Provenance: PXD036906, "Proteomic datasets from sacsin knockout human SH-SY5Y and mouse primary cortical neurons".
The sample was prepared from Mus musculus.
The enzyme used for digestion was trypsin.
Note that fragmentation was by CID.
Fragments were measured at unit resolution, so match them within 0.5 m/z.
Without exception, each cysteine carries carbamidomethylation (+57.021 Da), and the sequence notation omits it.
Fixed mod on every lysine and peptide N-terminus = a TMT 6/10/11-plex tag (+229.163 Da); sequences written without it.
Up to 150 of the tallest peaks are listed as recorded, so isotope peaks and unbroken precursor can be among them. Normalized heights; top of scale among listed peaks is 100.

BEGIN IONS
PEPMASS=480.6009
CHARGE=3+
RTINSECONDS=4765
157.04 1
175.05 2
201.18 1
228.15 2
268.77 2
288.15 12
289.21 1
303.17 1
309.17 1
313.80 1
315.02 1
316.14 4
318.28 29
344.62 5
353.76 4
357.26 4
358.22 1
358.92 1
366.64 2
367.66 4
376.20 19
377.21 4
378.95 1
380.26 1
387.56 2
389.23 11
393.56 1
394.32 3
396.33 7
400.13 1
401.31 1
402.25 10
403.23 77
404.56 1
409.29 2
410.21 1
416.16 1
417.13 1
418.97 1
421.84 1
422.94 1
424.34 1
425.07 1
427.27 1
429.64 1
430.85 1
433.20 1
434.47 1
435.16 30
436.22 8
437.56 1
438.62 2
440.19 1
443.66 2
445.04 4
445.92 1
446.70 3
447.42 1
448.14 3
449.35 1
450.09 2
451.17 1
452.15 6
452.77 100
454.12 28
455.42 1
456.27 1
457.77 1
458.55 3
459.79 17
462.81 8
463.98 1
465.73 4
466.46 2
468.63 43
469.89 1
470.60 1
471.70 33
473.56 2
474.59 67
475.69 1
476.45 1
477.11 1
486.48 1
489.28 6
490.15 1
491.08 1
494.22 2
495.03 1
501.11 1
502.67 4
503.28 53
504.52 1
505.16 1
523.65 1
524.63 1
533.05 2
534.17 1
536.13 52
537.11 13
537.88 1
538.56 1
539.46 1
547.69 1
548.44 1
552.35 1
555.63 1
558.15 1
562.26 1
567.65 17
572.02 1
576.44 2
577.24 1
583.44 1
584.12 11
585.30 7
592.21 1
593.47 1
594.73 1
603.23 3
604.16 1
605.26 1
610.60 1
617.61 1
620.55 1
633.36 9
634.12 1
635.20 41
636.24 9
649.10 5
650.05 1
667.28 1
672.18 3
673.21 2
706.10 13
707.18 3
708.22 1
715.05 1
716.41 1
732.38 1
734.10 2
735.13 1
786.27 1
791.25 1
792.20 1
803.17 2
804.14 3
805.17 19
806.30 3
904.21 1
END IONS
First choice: CGTTGVVTFIR - 0.99
PTMs: only the fixed ones | Chemical formula: C60[13C]4H107N16[15N]O18S | Calculated mass: 1438.7805 Da | Backbone bonds with an ion: 8 of 10 | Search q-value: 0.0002 | Source protein: Protein phosphatase 1E (Ppm1e, Q80TL0) | Protein positions: 325-335 | Observed mass: 1438.781 Da | Stretches of unproven order: C1-T3
What each peak is: 452.77 [b7++], 403.23 [b6++], 474.59 [p-H2O+++], 503.28 [b8++], 536.13 [y4], 635.20 [y5], 435.16 [y3], 318.28 [y5++], 805.17 [b6], 567.65 [b9-H2O++], 537.11 [y4 isotope], 706.10 [b5], 288.15 [y2], 636.24 [y5 isotope], 633.36 [b10++], 436.22 [y3 isotope], 396.33 [y7++], 649.10 [b4], 353.76 [b5++], 367.66 [y6++], 707.18 [b5 isotope], 806.30 [b6 isotope], 446.70 [y8++], 650.05 [b4 isotope]